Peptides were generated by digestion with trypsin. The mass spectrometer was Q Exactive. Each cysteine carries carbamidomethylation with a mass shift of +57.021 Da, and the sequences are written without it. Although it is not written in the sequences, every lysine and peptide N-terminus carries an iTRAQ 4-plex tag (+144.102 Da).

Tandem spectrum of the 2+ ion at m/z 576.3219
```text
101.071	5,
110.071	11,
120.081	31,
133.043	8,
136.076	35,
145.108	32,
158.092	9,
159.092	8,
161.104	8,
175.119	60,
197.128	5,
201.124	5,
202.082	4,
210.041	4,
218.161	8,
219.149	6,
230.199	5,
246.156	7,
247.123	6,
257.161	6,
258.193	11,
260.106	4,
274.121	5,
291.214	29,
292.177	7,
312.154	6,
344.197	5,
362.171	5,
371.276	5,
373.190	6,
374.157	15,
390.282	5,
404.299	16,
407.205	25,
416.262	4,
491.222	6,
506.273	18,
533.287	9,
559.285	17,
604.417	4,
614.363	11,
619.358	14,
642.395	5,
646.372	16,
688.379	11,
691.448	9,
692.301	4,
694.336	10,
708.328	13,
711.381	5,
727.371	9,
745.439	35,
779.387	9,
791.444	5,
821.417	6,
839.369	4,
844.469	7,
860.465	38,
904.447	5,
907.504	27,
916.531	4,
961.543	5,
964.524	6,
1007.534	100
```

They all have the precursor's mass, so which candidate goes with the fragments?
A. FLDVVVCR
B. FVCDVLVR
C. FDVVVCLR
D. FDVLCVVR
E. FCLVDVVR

Option D.

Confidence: 99%
Peaks accounted for: Imm-F = 120.08, Imm-C(cam) = 133.04, cleaved tag = 145.11, y1-NH3 = 158.09, y1 = 175.12, y2-NH3 = 257.16, b1 = 292.18, internal-VLC = 373.19, b2 = 407.21, b3 = 506.27, y4 = 533.29, b4 = 619.36, y5 = 646.37, y6 = 745.44, b5 = 779.39, y7 = 860.47